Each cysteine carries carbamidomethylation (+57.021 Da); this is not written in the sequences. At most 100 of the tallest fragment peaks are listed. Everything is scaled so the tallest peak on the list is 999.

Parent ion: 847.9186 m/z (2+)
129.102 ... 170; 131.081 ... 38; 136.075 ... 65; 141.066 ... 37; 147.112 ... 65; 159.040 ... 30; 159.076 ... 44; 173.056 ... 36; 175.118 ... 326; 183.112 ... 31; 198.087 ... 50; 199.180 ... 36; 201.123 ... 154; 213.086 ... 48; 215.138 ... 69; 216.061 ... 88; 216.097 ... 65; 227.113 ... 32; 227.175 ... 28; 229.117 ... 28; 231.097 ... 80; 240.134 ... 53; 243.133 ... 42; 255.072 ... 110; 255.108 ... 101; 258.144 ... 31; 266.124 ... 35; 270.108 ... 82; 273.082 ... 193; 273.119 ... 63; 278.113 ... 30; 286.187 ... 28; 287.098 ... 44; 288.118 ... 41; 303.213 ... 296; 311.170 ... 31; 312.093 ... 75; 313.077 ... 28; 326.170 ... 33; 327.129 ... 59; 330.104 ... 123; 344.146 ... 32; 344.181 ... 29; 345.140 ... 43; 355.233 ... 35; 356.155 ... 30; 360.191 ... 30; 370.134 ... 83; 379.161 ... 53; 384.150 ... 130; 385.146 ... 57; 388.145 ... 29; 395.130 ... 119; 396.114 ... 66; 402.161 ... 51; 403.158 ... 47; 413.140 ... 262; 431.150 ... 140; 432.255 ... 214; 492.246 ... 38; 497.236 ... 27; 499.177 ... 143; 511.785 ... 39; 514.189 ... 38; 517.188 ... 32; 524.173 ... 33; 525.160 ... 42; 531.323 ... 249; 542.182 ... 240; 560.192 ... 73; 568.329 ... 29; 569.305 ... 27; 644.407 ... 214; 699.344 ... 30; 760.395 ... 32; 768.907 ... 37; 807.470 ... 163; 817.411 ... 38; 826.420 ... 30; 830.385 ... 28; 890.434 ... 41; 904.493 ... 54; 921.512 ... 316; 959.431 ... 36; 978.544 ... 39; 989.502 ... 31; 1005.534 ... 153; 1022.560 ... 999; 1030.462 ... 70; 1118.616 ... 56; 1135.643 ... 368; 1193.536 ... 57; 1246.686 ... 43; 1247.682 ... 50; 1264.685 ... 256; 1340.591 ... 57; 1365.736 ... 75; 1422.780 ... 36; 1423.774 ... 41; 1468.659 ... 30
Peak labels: y(1) = 175.118, y(2) = 303.213, y(3) = 432.255, y(4) = 531.323, y(5) = 644.407, y(6) = 807.470, y(7) = 921.512, y(8) = 1022.560, y(8)++ = 511.785, y(9) = 1135.643, y(9)++ = 568.329, y(10) = 1264.685, y(11) = 1365.736, y(14)++ = 768.907, b(1) = 159.040, b(2) = 216.061, b(3) = 273.082, b(4) = 330.104, b(5) = 431.150, b(6) = 560.192, y(2)-NH3 = 286.187, y(7)-NH3 = 904.493, y(8)-NH3 = 1005.534, y(9)-NH3 = 1118.616, y(10)-H2O = 1246.686, y(14)-NH3++ = 760.395, b(3)-H2O = 255.072, b(4)-H2O = 312.093, b(5)-H2O = 413.140, b(6)-H2O = 542.182, a(5) = 403.158, internal GT-CO = 131.081, internal GT-H2O = 141.066, internal GT = 159.076, internal TN-H2O = 198.087, internal VE-CO = 201.123, internal TE-H2O = 213.086, internal IT = 215.138, internal TN = 216.097, internal VE = 229.117, internal TE = 231.097, internal EK-H2O = 240.134, internal EI = 243.133, internal EK = 258.144, internal GTE-H2O = 270.108, internal GGGT = 273.119, internal NY = 278.113, internal GTE = 288.118, internal TEI-H2O = 326.170, internal TEI = 344.181, internal GGTE = 345.140, internal TNY = 379.161, internal ITNY = 492.246, immonium Y = 136.075, y(10)-H2O M+1 = 1247.682
Proposed peptide: [Carbamyl]-DGGGTEITNYIVEKR - confident
PTMs: carbamylation on the N-terminus; Chemical formula: C71H115N21O27; Monoisotopic mass: 1693.8271 Da; Matched intensity: 74%; Cleavages seen: 14 of 14; Observed mass: 1693.823 Da

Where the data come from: Sampled organism(s): Homo sapiens. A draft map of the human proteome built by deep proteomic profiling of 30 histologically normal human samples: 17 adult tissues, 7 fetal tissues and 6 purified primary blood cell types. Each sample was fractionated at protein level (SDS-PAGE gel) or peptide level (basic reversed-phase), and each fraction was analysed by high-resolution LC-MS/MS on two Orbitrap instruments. The sample: clinical group: histologically normal; time: fetal; material: heart; extract: basic reversed-phase peptide fractionation; method: basic reversed-phase fractionation, LTQ Orbitrap Elite; fraction: 26. Peptides were produced with trypsin as the protease. Which fragmentation method? HCD.